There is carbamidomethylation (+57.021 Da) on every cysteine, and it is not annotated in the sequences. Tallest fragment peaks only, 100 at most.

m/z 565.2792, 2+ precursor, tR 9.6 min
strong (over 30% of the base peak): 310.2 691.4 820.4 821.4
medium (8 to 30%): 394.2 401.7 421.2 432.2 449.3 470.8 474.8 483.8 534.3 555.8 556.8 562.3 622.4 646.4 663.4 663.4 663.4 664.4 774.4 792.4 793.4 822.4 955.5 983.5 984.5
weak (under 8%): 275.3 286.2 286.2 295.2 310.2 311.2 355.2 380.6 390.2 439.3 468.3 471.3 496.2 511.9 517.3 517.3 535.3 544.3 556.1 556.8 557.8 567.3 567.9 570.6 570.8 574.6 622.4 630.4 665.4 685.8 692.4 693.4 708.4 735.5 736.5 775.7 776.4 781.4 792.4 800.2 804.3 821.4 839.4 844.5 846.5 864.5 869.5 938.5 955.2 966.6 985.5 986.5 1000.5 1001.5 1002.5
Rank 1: REYLEEYK - 99%
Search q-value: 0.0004; Peptide ends: one end was not made by the enzyme
Peaks accounted for:
  286.2 b2
  310.2 y2
  421.2 a3 or y3-H2O
  432.2 b3-NH3
  439.3 y3
  449.3 b3
  534.3 a4
  544.3 b4-H2O
  562.3 b4
  663.4 y5-H2O or a5
  691.4 b5
  692.4 b5 M+1
  792.4 a6
  820.4 b6
  821.4 b6 M+1
  844.5 y6
  955.5 y7-H2O or a7
  983.5 b7
  984.5 b7 M+1

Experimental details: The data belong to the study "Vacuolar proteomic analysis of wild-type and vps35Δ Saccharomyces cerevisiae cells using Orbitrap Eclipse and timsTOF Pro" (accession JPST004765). Biological source: Saccharomyces cerevisiae. Sample conditions: strain: BY4741; material: isolated vacuoles; genotype: wild type; time: stationary phase. Protein digestion was performed with trypsin. Fragment tolerance: 0.5 m/z.